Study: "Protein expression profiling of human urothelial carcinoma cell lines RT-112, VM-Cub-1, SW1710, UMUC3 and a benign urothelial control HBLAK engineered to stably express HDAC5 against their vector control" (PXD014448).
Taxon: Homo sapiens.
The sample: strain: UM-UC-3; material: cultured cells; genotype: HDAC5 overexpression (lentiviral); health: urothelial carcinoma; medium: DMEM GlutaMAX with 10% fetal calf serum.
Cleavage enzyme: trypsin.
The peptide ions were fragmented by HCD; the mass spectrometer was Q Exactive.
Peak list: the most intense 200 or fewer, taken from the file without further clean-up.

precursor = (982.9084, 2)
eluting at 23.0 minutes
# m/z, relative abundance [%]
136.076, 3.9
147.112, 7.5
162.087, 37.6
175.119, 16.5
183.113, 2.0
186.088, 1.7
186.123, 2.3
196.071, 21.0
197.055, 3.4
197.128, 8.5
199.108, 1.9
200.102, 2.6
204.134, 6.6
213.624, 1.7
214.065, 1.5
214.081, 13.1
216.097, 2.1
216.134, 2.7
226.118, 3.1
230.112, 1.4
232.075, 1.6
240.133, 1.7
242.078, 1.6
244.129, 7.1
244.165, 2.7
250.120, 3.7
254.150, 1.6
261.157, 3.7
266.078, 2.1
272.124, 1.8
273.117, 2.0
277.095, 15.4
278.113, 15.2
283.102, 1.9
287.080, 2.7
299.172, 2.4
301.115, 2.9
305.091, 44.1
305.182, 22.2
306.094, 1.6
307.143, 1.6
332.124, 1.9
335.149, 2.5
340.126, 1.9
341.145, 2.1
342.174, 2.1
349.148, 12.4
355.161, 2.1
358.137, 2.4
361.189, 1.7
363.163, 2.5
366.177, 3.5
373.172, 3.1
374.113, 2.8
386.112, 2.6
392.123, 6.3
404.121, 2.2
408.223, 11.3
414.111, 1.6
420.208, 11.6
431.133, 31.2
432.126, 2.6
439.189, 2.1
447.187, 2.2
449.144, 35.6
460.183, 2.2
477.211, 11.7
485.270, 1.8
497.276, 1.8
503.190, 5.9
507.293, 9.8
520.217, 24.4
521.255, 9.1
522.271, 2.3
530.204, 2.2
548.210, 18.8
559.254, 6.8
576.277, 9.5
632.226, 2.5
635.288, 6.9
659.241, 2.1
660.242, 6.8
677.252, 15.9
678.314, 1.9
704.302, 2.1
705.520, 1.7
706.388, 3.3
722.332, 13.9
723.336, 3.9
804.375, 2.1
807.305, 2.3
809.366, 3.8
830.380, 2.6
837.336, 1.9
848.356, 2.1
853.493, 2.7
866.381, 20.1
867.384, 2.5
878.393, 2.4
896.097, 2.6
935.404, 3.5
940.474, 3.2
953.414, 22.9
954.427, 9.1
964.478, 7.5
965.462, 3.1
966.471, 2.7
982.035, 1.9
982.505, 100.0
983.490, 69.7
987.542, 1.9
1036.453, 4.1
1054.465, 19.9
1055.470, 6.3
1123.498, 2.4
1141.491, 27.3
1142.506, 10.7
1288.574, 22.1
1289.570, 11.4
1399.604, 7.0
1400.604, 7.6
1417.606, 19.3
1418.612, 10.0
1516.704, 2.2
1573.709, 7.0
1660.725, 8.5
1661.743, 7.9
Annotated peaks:
- 147.112: y1 +K
- 204.134: y2 +G
- 305.182: y3 +T
- 420.208: y4 +D
- 521.255: y5 +T
- 635.288: y6 +N
- 722.332: y7 +S
- 809.366: y8 +S
- 866.381: y9 +G
- 953.414: y10 +S
- 477.211: y10^2
- 1054.465: y11 +T
- 1141.491: y12 +S
- 1288.574: y13 +F
- 1417.606: y14 +E
- 1573.709: y16 +GV
- 1660.725: y17 +S
- 305.091: b2 +[Carbamidomethyl]-SC[Carbamidomethyl]
- 392.123: b3 +S
- 449.144: b4 +G
- 548.210: b5 +V
- 677.252: b6 +E
- 186.123: y2-H2O
- 935.404: y10-H2O
- 1036.453: y11-H2O
- 1123.498: y12-H2O
- 1399.604: y14-H2O
- 287.080: b2-H2O
- 374.113: b3-H2O
- 431.133: b4-H2O
- 530.204: b5-H2O
- 659.241: b6-H2O
- 277.095: a2
- 520.217: a5
- 216.097: int. NT
- 226.118: int. SGV-H2O
- 244.129: int. SGV
- 373.172: int. SGVE
- 306.094: b2 13C
- 723.336: y7 13C
- 867.384: y9 13C
- 1055.470: y11 13C
- 1289.570: y13 13C
- 1400.604: y14-H2O 13C
- 1418.612: y14 13C
Call: [Carbamidomethyl]-SC[Carbamidomethyl]SGVEFSTSGSSNTDTGK 90%
Modifications: carbamidomethylation on the N-terminus and carbamidomethylation on C2 | Molecular formula: C76H121N23O36S | Theoretical neutral mass: 1963.8065 Da | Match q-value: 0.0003 | Neutral mass: 1963.802 Da